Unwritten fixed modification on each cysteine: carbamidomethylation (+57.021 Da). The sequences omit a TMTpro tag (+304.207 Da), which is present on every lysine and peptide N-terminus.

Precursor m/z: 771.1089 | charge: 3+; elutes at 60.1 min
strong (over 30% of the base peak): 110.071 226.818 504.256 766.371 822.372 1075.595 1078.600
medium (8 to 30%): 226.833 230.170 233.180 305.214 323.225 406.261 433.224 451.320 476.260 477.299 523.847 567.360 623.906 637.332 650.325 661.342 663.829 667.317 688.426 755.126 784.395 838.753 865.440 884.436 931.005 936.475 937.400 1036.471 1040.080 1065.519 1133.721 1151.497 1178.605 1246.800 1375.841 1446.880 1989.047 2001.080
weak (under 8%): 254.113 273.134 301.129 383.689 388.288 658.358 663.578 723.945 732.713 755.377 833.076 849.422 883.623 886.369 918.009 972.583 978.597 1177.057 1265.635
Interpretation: TACEVAEISYKK (confidence 99%)
Mods: only the fixed ones
Calculated monoisotopic mass: 2310.3075 Da
Error: -1.1 ppm
Cleavages seen: 11 of 11
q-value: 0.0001
Residues whose order the peaks leave open: none
Labelled peaks:
mz,ion
305.214,cleaved tag
406.261,b1
451.320,y1
477.299,b2
523.847,y3²⁺
567.360,y4²⁺
623.906,y5²⁺
637.332,b3
688.426,y6²⁺
723.945,y7²⁺
766.371,b4
865.440,b5
883.623,y2
918.009,y10²⁺
931.005,b11²⁺
936.475,b6
1065.519,b7
1133.721,y4
1178.605,b8
1246.800,y5
1265.635,b9
1375.841,y6
1446.880,y7

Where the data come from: The digest was prepared with trypsin. The spectra were recorded on Orbitrap Fusion Lumos.